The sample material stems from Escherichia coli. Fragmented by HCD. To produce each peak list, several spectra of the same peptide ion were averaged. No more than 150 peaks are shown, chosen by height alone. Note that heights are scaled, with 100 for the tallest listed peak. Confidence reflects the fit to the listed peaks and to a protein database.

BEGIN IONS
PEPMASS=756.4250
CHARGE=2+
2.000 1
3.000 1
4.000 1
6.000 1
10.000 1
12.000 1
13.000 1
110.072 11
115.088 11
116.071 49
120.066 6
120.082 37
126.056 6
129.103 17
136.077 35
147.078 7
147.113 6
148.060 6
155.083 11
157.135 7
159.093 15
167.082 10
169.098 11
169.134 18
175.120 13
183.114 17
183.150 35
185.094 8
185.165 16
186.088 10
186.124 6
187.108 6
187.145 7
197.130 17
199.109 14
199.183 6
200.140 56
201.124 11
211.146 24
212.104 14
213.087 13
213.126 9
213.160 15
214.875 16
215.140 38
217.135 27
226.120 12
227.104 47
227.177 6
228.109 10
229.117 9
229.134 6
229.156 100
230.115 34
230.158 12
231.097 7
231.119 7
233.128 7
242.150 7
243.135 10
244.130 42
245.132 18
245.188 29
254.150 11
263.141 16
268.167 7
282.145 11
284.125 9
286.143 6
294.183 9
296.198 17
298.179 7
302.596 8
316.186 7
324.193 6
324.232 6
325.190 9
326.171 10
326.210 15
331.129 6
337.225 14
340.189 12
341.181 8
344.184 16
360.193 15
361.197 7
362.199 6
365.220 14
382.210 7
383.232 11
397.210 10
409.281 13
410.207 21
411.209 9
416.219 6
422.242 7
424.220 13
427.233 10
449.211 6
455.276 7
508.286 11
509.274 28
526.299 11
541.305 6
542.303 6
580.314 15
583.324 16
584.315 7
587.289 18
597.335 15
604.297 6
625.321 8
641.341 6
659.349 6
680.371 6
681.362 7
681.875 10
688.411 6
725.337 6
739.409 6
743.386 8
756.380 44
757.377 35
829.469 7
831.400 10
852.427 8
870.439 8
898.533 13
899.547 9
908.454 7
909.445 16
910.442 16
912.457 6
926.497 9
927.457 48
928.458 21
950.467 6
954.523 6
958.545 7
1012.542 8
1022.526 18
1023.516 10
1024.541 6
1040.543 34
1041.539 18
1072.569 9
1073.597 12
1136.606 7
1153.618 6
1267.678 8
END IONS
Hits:
1) QGIQVATGDGILNLL (prob. 99%)
Modified residues: none | Molecular formula: C66H114N18O22 | Calculated mass: 1510.8355 Da | Intensity explained: 24% | Species: Escherichia coli
Fragment matches:
y2: 245.19
b2: 186.09
b4: 427.23
b5: 526.30
b6: 597.34
b9: 870.44
b10: 927.46
b11: 1040.54
b12: 1153.62
b13: 1267.68
y2-H2O: 227.18
b3-NH3: 282.15
b4-NH3: 410.21
b5-H2O: 508.29
b5-NH3: 509.27
b6-NH3: 580.31
b7-H2O: 680.37
b7-NH3: 681.36
b9-H2O: 852.43
b10-H2O: 909.45
b11-H2O: 1022.53
b11-NH3: 1023.52
b12-NH3: 1136.61
a11: 1012.54
internal-ATG-H2O: 212.10
internal-ATG: 230.12
internal-DGI: 286.14
internal-TGDG: 331.13
internal-ATG iso1: 231.12
b4-NH3 iso1: 411.21
b10-H2O iso1: 910.44
b10 iso1: 928.46
b11 iso1: 1041.54